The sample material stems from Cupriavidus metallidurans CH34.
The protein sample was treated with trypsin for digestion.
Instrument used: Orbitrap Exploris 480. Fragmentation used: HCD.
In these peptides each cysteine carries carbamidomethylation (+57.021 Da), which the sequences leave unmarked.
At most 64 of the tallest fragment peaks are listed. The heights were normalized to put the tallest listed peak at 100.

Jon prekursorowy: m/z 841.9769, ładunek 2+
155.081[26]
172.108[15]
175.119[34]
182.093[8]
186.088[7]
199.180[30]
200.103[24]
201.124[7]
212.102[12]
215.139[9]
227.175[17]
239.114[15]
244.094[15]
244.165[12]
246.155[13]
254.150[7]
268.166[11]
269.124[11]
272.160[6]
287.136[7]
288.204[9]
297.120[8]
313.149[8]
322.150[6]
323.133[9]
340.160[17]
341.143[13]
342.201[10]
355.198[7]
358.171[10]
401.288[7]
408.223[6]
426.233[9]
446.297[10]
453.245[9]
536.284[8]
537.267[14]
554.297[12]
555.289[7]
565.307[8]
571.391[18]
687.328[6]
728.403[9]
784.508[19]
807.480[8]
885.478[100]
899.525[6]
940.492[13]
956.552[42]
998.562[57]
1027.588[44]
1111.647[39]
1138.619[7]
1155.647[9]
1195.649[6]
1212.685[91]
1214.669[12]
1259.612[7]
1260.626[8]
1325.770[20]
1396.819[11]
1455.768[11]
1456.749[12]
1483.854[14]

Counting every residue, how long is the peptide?
16 residues.

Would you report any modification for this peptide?
No, nothing to report.

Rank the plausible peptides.
QASALTILPNVTVEAR
Est. probability: 0.99

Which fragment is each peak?
172.108: a2 | 175.119: y1 | 182.093: b2-18 | 199.180: internal IL-28 | 200.103: b2 | 201.124: internal VT | 212.102: internal PN | 215.139: internal LT | 227.175: internal IL | 246.155: y2 | 254.150: internal SAL-18 | 269.124: b3-18 | 272.160: internal SAL | 287.136: b3 | 340.160: b4-18 | 341.143: b4-17 | 358.171: b4 | 453.245: b5-18 | 554.297: b6-18 | 885.478: y8 | 998.562: y9 | 1111.647: y10 | 1195.649: y11-17 | 1212.685: y11 | 1325.770: y12 | 1396.819: y13 | 1483.854: y14

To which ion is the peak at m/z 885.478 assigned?
The ion at m/z 885.478 is y8, corresponding to the last 8 residues (PNVTVEAR), charge 1+.

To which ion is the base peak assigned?
Peak at m/z 885.478, assigned y8: the last 8 residues (PNVTVEAR), charge 1+.